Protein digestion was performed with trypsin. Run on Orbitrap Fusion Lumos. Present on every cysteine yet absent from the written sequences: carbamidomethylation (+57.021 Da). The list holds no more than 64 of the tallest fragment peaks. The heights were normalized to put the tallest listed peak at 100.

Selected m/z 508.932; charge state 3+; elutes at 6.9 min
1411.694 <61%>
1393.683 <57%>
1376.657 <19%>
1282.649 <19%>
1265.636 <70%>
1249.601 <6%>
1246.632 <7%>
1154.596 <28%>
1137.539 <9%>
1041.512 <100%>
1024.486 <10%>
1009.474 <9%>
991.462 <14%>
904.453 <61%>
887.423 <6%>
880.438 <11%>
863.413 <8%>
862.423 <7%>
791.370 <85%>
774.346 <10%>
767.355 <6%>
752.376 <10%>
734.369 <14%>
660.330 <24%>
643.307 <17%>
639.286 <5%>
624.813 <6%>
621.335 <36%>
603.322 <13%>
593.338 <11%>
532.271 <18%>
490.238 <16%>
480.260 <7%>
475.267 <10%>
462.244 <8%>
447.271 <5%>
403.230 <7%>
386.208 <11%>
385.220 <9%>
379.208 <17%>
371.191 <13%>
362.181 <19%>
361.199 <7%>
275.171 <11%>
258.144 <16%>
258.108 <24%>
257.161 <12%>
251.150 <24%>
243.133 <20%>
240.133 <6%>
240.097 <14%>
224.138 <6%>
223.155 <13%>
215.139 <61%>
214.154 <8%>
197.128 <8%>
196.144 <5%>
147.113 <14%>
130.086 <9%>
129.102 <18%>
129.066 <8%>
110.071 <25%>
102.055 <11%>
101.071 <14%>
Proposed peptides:
1) LEQLHIMQEQQK (prob. 0.99)
Elemental formula: C65H109N19O21S | Share of listed intensity explained: 79% | Bonds covered: 11 of 11 | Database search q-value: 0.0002 | Precursor neutral mass: 1523.774 Da | Residues the ladder does not order: none
Fragment annotation:
101.071,immonium Q
102.055,immonium E
110.071,immonium H
129.102,y1-H2O
130.086,y1-NH3
147.113,y1
215.139,a2
223.155,int LH-CO
240.097,int EQ-H2O
243.133,b2
251.150,int LH
257.161,y2-H2O
258.108,int EQ
258.144,y2-NH3
275.171,y2
371.191,b3
379.208,int QLH
385.220,y3-H2O
403.230,y3
532.271,y4
593.338,a5
603.322,b5-H2O
621.335,b5
643.307,y5-NH3
660.330,y5
774.346,y6-NH3
791.370,y6
887.423,y7-NH3
904.453,y7
1024.486,y8-NH3
1041.512,y8
1154.596,y9
1265.636,y10-NH3
1282.649,y10
1393.683,y11-H2O
1411.694,y11